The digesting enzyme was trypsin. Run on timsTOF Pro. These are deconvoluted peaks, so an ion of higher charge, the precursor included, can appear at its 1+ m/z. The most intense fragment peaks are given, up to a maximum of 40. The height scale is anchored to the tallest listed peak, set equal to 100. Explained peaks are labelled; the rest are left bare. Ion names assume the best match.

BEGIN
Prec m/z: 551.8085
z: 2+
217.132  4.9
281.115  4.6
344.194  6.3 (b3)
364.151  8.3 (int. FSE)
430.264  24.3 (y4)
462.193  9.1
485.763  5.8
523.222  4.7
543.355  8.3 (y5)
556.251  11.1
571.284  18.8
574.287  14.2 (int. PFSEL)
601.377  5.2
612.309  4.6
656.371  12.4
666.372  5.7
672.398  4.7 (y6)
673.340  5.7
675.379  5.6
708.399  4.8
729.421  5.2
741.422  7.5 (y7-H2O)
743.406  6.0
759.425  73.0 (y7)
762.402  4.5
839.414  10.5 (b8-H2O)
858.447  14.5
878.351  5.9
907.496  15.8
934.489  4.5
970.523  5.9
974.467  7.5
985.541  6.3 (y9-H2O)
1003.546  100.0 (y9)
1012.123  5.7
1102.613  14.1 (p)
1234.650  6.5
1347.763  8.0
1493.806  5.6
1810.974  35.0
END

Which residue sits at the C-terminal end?
The residue is lysine (K).

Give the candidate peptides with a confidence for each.
- VPFSELPSVK [99%]